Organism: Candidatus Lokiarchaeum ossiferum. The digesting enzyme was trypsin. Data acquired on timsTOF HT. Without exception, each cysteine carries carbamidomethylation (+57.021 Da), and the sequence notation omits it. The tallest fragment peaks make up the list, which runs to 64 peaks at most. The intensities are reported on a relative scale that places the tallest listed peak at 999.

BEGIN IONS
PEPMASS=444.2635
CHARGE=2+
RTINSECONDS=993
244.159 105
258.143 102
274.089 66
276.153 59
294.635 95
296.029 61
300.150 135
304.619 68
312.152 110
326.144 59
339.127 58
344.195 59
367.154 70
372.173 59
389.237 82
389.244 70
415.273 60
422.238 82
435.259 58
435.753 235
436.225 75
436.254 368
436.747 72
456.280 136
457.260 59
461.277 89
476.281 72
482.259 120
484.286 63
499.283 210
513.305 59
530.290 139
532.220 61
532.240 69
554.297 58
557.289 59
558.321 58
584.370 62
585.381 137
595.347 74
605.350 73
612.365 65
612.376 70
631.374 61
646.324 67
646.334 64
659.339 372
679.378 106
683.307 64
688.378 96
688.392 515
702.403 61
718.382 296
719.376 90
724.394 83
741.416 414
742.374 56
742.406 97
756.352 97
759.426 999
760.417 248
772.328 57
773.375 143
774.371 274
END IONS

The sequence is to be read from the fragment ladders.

For the precursor at m/z 444.2635 in charge state 2+, the neutral mass is 886.512 Da.

y fragments, read from the C-terminus, starting with one water and one proton (19.018):
y2 276.153: +257.135 = a gap, perhaps A + W, or E + K, or R + T
y3 389.237: +113.084 = L/I
y(n) 688.392: +299.155 = a gap, perhaps L/I + W
y(n) 759.426: +71.034 = A
From: last y ion; to: whole peptide (MH+); difference: 128.09 = K

b series, read from the N-terminus, beginning at a proton (1.007):
b(n) 499.283: +498.276 = a gap, not read here
b(n) 612.376: +113.093 = L/I
b(n) 741.416: +129.040 = E
From the last b ion to the whole peptide (MH+ - H2O): 128.09 = K

The steps fix KA[gap 299.155]LEK, where a mass stands for residues that they leave open. L is written for L/I.

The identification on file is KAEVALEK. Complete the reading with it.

EVA weighs 299.148, for the gap of 299.155.
The peptide's calculated mass is 886.512 Da.

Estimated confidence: 90%
Explained peaks: {"258.14": "y2-18", "276.15": "y2", "312.15": "b3-17", "389.24": "y3", "435.26": "p-18^2", "435.75": "p-17^2", "482.26": "b5-17", "499.28": "b5", "595.35": "b6-17", "612.38": "b6", "688.39": "y6", "724.39": "b7-17", "741.42": "b7", "742.41": "y7-17", "759.43": "y7"}